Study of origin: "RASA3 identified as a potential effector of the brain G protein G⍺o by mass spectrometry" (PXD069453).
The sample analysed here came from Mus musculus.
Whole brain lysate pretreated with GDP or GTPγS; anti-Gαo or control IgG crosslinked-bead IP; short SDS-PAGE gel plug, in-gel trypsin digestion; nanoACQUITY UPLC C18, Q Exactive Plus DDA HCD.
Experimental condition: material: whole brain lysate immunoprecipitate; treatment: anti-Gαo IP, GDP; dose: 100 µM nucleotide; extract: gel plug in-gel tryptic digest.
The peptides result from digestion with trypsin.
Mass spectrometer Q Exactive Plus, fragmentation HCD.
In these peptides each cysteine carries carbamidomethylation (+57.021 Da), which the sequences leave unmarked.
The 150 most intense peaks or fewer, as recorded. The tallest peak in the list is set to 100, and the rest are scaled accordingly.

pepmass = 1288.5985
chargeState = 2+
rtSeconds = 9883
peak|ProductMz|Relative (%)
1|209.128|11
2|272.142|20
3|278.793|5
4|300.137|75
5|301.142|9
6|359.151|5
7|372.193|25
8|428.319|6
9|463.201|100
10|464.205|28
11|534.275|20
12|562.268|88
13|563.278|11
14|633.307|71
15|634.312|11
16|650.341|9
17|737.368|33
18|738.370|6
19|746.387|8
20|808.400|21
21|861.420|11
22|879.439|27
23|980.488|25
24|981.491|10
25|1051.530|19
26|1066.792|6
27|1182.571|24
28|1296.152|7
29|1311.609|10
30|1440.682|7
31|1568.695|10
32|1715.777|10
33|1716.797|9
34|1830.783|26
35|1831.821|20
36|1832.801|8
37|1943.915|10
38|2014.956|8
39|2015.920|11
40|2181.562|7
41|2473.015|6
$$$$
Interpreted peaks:
| m/z | ion |
|---|---|
| 650.341 | y6 |
| 737.368 | y7 +S |
| 808.400 | y8 +A |
| 879.439 | y9 +A |
| 980.488 | y10 +T |
| 1051.530 | y11 +A |
| 1182.571 | y12 +M |
| 1311.609 | y13 +E |
| 1568.695 | y15 +EQ |
| 1715.777 | y16 +F |
| 1830.783 | y17 +D |
| 1943.915 | y18 +L |
| 2014.956 | y19 +A |
| 300.137 | b2 +[Delta:H(2)C(2)]-LC |
| 463.201 | b3 +Y |
| 562.268 | b4 +V |
| 633.307 | b5 +A |
| 746.387 | b6 +L |
| 861.420 | b7 +D |
| 272.142 | a2 |
| 534.275 | a4 |
| 301.142 | b2 isotope |
| 464.205 | b3 isotope |
| 634.312 | b5 isotope |
| 738.370 | y7 isotope |
| 981.491 | y10 isotope |
Ranking:
1. [Delta:H(2)C(2)]-LCYVALDFEQEMATAASSSSLEK 90%
Theoretical neutral mass: 2575.1822 Da | Share of listed intensity explained: 83% | Cleavages seen: 15 of 22 | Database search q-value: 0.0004 | Observed mass: 2575.182 Da